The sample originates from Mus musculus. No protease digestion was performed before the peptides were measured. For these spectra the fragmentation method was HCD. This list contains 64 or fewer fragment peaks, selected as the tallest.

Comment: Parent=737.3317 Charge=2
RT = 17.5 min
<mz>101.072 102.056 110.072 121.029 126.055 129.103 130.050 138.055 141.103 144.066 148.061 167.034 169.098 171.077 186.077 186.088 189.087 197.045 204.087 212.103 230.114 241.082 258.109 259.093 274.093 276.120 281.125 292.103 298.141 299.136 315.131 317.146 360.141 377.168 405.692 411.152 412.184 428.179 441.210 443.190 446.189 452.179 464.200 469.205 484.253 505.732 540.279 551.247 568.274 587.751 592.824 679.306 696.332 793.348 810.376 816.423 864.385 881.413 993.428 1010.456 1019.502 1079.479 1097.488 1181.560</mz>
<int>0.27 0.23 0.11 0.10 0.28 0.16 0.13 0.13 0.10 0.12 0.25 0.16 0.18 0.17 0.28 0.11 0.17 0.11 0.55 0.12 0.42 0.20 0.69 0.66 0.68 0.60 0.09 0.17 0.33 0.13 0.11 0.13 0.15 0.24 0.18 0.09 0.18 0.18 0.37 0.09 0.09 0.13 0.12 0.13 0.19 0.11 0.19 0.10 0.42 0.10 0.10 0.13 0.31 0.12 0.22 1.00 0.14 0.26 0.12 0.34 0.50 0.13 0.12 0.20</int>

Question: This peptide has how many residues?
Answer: It contains 14 residues.

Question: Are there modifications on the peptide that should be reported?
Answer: Negative.

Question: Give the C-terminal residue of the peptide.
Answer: That is glutamate (E).

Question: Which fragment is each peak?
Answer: 101.072 -> Q immonium, 102.056 -> E immonium, 130.050 -> y1-18, 141.103 -> a2, 148.061 -> y1, 169.098 -> b2, 171.077 -> int ST-18, 186.088 -> int NA, 189.087 -> int ST, 212.103 -> int TQ-18, 230.114 -> int TQ, 258.109 -> y2-18, 259.093 -> y2-17, 276.120 -> y2, 298.141 -> b3, 299.136 -> int STQ-18, 315.131 -> int AEN, 317.146 -> int STQ, 360.141 -> y3-17, 377.168 -> y3, 412.184 -> b4, 441.210 -> a5, 443.190 -> int QNAE, 446.189 -> y4-18, 452.179 -> b5-17, 464.200 -> y4, 469.205 -> b5, 540.279 -> a6, 551.247 -> b6-17, 568.274 -> b6, 679.306 -> b7-17, 696.332 -> b7, 793.348 -> b8-17, 810.376 -> b8, 864.385 -> b9-17, 881.413 -> b9, 993.428 -> b10-17, 1010.456 -> b10, 1079.479 -> b11-18, 1097.488 -> b11

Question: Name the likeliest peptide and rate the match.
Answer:
#1 PAENGVQNAESTQE, 99%